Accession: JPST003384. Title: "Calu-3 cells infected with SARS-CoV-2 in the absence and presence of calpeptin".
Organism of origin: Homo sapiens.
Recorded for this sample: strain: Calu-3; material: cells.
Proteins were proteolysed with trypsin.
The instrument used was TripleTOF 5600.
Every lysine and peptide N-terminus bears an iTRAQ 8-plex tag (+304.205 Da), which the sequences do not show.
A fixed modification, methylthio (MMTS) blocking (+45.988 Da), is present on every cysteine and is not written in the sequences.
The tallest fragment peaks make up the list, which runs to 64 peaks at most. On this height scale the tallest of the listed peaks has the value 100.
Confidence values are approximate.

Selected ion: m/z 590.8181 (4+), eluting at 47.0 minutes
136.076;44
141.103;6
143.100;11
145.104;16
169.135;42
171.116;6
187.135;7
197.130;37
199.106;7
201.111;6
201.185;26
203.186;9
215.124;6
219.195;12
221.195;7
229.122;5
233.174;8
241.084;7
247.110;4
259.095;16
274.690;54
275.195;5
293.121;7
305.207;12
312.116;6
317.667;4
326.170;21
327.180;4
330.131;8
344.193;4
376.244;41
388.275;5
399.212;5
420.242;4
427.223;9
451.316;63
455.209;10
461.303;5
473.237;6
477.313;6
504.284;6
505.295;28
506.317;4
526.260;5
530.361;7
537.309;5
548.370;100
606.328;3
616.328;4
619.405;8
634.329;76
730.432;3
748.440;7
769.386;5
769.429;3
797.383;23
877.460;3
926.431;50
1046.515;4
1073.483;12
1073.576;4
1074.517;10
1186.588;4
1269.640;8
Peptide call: AEEYEFLTPVEEAPK 99%
Calculated monoisotopic mass: 2359.2409 Da
Precursor mass error: +1.0 ppm
Explained intensity: 61%
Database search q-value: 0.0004
Source protein: Rho GDP-dissociation inhibitor 1 (ARHGDIA, P52565)
Residues: 153-167
Measured neutral mass: 2359.243 Da
Identified fragments: 451.316: y1, 548.370: y2, 274.690: y2++, 619.405: y3, 748.440: y4, 537.309: y7++, 376.244: b1, 505.295: b2, 634.329: b3, 797.383: b4, 926.431: b5, 1073.483: b6, 1186.588: b7, 530.361: y2-H2O, 730.432: y4-H2O, 616.328: b3-H2O, 1269.640: b8-H2O, 606.328: a3, 199.106: int. TP, 326.170: int. PVE, 455.209: int. PVEE, 136.076: imm. Y